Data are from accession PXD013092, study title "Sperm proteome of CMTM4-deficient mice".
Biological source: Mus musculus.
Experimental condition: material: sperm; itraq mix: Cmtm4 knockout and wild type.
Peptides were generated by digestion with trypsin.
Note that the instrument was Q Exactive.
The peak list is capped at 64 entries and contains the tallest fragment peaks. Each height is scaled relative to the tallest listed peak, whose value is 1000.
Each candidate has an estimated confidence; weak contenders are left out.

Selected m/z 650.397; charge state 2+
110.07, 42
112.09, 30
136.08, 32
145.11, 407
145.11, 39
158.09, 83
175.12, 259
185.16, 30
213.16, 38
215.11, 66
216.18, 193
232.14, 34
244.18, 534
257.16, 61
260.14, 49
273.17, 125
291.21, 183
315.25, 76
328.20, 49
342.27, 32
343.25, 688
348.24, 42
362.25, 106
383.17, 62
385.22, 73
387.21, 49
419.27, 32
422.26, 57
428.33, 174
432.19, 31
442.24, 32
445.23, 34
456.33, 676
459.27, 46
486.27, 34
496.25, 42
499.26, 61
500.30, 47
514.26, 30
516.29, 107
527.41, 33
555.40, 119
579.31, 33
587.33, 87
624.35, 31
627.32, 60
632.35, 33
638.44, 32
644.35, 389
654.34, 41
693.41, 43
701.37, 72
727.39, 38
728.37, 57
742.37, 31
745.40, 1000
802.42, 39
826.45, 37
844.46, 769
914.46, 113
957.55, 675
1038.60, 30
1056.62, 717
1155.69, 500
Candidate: (+144.10)-VVLVTGAGGGLGR (confidence 99%)
PTMs: an iTRAQ 4-plex tag on the N-terminus | Matched intensity: 79% | Bonds covered: 10 of 12 | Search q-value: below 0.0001 | Species: Mus musculus | Observed mass: 1298.779 Da | Residues the ladder does not order: G9-L11
Labelled peaks:
y1+: 175.12
y2+: 232.14
y5+: 459.27
y6+: 516.29
y7+: 587.33
y8+: 644.35
y9+: 745.40
y10+: 844.46
y11+: 957.55
y12+: 1056.62
b1+: 244.18
b2+: 343.25
b3+: 456.33
b4+: 555.40
y1-NH3+: 158.09
y2-NH3+: 215.11
y3-NH3+: 328.20
y4-NH3+: 385.22
y5-NH3+: 442.24
y6-NH3+: 499.26
y8-NH3+: 627.32
y9-H2O+: 727.39
y9-NH3+: 728.37
y10-H2O+: 826.45
y12-H2O+: 1038.60
b5-H2O+: 638.44
a1+: 216.18
a2+: 315.25
a3+: 428.33
a4+: 527.41
int. VL-CO: 185.16
int. VL: 213.16
R-NH3 immonium: 112.09
intact tag: 145.11